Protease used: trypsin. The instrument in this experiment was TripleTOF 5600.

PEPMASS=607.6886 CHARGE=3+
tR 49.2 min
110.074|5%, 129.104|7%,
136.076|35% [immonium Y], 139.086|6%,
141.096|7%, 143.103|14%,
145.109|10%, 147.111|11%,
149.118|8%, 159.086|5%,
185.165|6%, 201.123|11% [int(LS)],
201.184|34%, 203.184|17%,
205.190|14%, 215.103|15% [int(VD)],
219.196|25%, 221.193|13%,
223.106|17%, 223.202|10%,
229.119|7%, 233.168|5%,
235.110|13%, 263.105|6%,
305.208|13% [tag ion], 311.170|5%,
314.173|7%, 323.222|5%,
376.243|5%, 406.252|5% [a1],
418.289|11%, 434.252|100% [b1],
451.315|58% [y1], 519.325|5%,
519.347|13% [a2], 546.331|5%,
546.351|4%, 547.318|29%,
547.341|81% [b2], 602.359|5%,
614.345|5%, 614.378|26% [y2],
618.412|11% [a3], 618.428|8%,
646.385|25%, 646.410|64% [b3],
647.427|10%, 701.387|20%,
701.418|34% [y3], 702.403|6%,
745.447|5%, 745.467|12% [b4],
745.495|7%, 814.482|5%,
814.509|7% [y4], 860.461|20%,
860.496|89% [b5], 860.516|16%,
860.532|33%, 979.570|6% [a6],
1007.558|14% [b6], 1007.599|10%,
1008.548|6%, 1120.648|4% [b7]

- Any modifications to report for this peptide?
  Yes, it bears an iTRAQ 8-plex tag on the N-terminus and an iTRAQ 8-plex tag on K10.

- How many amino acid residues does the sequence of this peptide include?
  A total of 10 residues.

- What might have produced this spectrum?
  [iTRAQ8plex]-ELVVDFLSYK[iTRAQ8plex]
Assignment confidence: confident

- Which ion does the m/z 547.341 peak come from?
  That's b2 at m/z 547.341, in other words the first 2 residues (EL), charge 1+.

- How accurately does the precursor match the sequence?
  The error is -5.8 ppm relative to the theoretical m/z of 607.6921.

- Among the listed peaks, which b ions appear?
  b1, b2, b3, b4, b5, b6 and b7.

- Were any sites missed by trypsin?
  No site was missed.